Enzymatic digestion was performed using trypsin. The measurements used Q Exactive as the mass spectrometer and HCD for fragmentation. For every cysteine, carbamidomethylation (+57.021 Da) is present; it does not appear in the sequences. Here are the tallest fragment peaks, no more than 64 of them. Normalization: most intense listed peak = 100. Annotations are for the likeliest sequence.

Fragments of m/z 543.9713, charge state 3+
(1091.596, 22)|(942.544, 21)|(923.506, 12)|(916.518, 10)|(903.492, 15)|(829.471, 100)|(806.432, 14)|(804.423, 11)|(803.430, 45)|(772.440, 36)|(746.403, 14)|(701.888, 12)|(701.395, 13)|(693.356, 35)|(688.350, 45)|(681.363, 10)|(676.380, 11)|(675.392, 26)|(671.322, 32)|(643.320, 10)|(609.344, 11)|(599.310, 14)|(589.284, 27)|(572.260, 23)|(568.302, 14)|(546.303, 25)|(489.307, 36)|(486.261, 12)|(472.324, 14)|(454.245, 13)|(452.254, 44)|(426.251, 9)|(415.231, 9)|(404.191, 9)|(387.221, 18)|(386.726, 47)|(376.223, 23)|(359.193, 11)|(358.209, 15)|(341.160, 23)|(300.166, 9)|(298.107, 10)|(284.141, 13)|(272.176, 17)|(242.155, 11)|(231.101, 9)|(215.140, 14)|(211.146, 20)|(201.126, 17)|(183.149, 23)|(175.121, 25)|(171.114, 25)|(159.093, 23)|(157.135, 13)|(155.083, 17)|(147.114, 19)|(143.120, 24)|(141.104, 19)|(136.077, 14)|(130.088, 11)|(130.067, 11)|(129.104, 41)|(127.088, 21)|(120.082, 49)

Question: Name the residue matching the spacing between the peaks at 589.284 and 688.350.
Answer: It works out to 99.066, which fits valine (V) (residue mass 99.068).

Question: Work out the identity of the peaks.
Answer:
ion	m/z
y1 +K	147.114
y3 +QT	376.223
y4 +I	489.307
y5 +W	675.392
y6 +P	772.440
y6++	386.726
y7 +G	829.471
y7++	415.231
y8 +I	942.544
b4	404.191
b6 +AN	589.284
b7 +V	688.350
y1-H2O	129.104
y1-NH3	130.088
y3-H2O	358.209
y3-NH3	359.193
b6-NH3	572.260
b7-NH3	671.322
imm. F	120.082
imm. W	159.093

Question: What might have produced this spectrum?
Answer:
#1 FGAQANVIGPWIQTK, very strong

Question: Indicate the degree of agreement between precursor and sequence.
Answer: m/z (calc) = 543.9631; error = +15.1 ppm.

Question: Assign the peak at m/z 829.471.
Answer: Peak m/z 829.471 -> y7: the last 7 residues (GPWIQTK), charge 1+.

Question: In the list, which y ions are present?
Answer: y1, y3, y4, y5, y6, y7 and y8.

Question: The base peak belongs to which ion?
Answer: You are looking at y7 at m/z 829.471, which corresponds to the last 7 residues (GPWIQTK), charge 1+.